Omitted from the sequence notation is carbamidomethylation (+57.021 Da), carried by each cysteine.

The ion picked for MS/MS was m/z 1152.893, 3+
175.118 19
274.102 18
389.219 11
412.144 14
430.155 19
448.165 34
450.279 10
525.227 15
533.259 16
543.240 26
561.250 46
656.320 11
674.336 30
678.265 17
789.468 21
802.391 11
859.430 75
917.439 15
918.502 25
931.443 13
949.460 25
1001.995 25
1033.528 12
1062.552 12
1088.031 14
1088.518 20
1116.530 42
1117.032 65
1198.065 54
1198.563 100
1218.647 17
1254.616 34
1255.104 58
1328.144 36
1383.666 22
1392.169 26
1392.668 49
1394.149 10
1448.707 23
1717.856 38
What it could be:
1. SSTGDIIQFIYGGDGLDPAAMEGKDEPLEFKR (confident, 99%)
Cleavages seen: 16 of 31
Explained peaks:
* 175.118 = y1
* 274.102 = int. TGD
* 389.219 = int. IQF
* 430.155 = b5-H2O
* 448.165 = b5
* 450.279 = y3
* 533.259 = a6
* 543.240 = b6-H2O
* 561.250 = b6
* 656.320 = b7-H2O
* 674.336 = b7
* 789.468 = y6
* 802.391 = b8
* 859.430 = y15²⁺
* 918.502 = y7
* 931.443 = b9-H2O
* 949.460 = b9
* 1001.995 = y18²⁺
* 1033.528 = y8
* 1062.552 = b10
* 1088.031 = y20²⁺
* 1116.530 = y21²⁺
* 1117.032 = y21²⁺+i
* 1198.065 = y22²⁺
* 1198.563 = y22²⁺+i
* 1218.647 = y10
* 1254.616 = y23²⁺
* 1328.144 = y24²⁺
* 1383.666 = y25-NH3²⁺
* 1392.169 = y25²⁺
* 1392.668 = y25²⁺+i
* 1448.707 = y26²⁺
* 1717.856 = y15

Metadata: The sample was prepared from Homo sapiens. Experimental condition: extract: whole proteome; method: triplex SILAC (light/medium/heavy), basic reversed-phase fractionation, Q Exactive; silac mix: light lenalidomide 1 uM, medium lenalidomide 10 uM, heavy DMSO; fraction: 11. Digestion: trypsin. Fragmented using HCD.